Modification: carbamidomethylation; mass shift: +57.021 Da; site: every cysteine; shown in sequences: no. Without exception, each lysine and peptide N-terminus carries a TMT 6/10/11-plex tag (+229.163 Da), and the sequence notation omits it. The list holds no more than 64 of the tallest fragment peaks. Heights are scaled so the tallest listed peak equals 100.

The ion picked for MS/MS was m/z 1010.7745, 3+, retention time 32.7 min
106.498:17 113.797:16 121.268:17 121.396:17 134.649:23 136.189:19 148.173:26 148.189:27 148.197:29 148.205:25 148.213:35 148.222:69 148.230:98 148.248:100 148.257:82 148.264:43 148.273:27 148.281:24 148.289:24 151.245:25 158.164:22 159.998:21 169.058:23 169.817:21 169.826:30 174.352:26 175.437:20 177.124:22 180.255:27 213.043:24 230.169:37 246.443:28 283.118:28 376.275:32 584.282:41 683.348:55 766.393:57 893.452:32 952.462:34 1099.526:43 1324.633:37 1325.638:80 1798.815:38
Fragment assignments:
230.169: whole tag
376.275: y(1)
584.282: b(3)
683.348: b(4)
766.393: y(4)
952.462: y(6)
1099.526: y(7)
1324.633: y(10)
Peptide call: GHCVCGQCQCTEPGAFGETCEK
Estimated confidence: high
Close rivals: nothing close
Mods: only the fixed ones
Chemical formula: C116[13C]8H194N34[15N]2O42S5
Error: +1.7 ppm
Intensity explained: 22%
Cleavages seen: 7 of 21
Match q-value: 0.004
From protein: Integrin beta (ITGB5, A0ABI7ZKX3)
Organism: Felis catus

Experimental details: Species sampled: Felis catus. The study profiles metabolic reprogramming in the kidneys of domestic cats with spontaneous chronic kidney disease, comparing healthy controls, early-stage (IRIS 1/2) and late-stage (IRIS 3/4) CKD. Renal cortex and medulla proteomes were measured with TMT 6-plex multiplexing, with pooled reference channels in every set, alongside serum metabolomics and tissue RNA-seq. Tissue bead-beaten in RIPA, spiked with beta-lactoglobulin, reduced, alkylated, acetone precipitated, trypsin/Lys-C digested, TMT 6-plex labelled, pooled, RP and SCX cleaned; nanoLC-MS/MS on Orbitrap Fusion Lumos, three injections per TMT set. Recorded for this sample: material: kidney cortex. Digestion: trypsin. MS instrument: Orbitrap Fusion Lumos.